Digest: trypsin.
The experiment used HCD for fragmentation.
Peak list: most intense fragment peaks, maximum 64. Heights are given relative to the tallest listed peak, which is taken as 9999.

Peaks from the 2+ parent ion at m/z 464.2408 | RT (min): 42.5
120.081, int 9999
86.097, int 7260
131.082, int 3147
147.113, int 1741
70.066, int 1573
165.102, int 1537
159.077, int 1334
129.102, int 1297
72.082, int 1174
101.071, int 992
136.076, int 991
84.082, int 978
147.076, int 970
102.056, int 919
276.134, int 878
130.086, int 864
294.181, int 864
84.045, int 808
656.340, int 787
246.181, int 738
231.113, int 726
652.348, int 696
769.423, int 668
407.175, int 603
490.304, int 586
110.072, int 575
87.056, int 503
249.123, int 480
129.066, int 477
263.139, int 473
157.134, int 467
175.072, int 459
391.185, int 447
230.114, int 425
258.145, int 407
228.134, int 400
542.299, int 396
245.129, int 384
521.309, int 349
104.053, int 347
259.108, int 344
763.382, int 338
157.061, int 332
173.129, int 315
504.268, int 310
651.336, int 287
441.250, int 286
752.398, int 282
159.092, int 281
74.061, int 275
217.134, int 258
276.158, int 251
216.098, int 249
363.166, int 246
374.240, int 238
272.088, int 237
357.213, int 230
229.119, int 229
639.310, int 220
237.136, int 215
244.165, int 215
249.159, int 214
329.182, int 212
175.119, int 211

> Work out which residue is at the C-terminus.
Lysine, symbol K.

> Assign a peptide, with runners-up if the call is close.
FQMFQVK
Certainty: confident, 99%

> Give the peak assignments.
147.113 is y(1) | 246.181 is y(2) | 374.240 is y(3) | 521.309 is y(4) | 652.348 is y(5) | 276.134 is b(2) | 407.175 is b(3) | 129.102 is y(1)-H2O | 130.086 is y(1)-NH3 | 357.213 is y(3)-NH3 | 763.382 is y(6)-NH3 | 259.108 is b(2)-NH3 | 72.082 is immonium V | 84.045 is immonium Q-NH3 | 84.082 is immonium K-NH3 | 101.071 is immonium Q | 104.053 is immonium M | 120.081 is immonium F
Probably co-isolated: SAINTFFK [z=2] - 159.077 is b(2) | 294.181 is y(2) | 441.250 is y(3) | 542.299 is y(4) | 656.340 is y(5) | 769.423 is y(6)